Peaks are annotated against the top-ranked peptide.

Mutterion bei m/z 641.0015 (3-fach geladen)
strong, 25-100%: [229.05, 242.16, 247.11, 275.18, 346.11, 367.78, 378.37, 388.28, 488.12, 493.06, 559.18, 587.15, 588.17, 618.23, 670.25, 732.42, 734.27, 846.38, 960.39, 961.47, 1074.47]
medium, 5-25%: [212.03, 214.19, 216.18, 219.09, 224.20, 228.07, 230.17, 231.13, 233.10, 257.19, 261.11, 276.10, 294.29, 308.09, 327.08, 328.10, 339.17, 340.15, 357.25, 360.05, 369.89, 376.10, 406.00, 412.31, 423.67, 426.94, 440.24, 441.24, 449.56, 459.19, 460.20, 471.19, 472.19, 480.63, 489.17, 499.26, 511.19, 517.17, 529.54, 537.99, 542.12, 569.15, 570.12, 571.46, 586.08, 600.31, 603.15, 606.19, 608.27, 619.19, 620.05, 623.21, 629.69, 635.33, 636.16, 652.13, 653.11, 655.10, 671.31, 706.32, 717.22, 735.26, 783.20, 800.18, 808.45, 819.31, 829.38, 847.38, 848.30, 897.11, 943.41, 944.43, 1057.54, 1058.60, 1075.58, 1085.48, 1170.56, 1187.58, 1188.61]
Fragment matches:
- y2 +KK, 275.18
- y3 +L, 388.28
- y4 +E, 517.17
- y5 +T, 618.23
- y6 +N, 732.42
- y7 +N, 846.38
- y8 +N, 960.39
- y8 2+, 480.63
- y9 +N, 1074.47
- y10 +I, 1187.58
- y15 2+, 897.11
- b2 +KI, 242.16
- b3 +D, 357.25
- b4 +M, 488.12
- b5 +V, 587.15
- b5 2+, 294.29
- b6 +M(+15.99), 734.27
- b6 2+, 367.78
- b11 2+, 652.13
- y2-H2O, 257.19
- y4-H2O, 499.26
- y5-H2O, 600.31
- b2-H2O, 224.20
- b3-H2O, 339.17
- b3-NH3, 340.15
- b4-NH3, 471.19
- a2, 214.19
- y12 2+ or b6-NH3, 717.22
- b7-H2O or y7-NH3, 829.38
- b4 isotope, 489.17
- b5 isotope, 588.17
- y5 isotope, 619.19
- b6 isotope, 735.26
- y10 isotope, 1188.61
Possible sequences:
- KIDMVM(+15.99)INNNNTELKK, high
- KIDM(+15.99)VMINNNNTELKK, very low
PTMs: oxidation on M6; Elemental formula: C80H141N23O27S2; Calculated mass: 1919.9809 Da; Precursor error: +0.9 ppm; Matched intensity: 44%; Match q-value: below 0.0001; Species: Bacillus subtilis; Residues whose order the peaks leave open: none

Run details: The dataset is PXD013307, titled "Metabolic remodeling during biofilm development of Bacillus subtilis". This sample is of Bacillus subtilis subsp. subtilis NCIB 3610 = ATCC 6051 = DSM 10 origin. The sample: strain: NCIB 3610; material: pellicle biofilm cells; time: 32 h. The peptides come from proteins digested with trypsin. Tandem mass spectra were obtained by HCD. Fragments were measured at unit resolution, so match them within 0.5 m/z.